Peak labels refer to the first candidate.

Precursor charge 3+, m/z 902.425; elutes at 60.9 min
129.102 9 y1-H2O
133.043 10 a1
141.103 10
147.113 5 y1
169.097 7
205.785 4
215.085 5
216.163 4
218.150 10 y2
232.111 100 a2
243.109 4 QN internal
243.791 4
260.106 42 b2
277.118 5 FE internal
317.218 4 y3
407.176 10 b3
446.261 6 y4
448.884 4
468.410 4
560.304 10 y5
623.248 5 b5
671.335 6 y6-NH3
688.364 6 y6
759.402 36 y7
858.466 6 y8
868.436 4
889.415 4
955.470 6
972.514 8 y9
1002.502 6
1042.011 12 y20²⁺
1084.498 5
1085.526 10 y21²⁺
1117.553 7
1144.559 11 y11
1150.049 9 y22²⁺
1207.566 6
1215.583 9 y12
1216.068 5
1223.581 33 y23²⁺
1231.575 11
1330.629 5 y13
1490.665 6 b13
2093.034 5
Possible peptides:
* C(cam)VFESPRGTNLNDAGDNVAQNEVAK: firm
Elemental formula: C111H177N35O42S; Calculated mass: 2704.2511 Da; Share of listed intensity explained: 79%; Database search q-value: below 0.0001; Source protein: Vesicle-associated membrane protein/synaptobrevin-binding protein isoform X1 (LOC113494037, A0A7E5VI16); Residues: 123-147; Protein's organism: Trichoplusia ni; Residues whose order the peaks leave open: C1-V2, P6-N12, G15-D16

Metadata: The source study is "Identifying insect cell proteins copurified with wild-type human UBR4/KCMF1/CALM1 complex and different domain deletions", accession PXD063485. The sample was obtained from Trichoplusia ni. Conditions of this sample: strain: High Five cells; material: purified recombinant human UBR4/KCMF1/CALM1 complex with copurified insect proteins; extract: HisTrap affinity and size-exclusion purification. Protein digestion was performed with trypsin. Spectra were acquired by HCD fragmentation; the instrument was Orbitrap Exploris 480.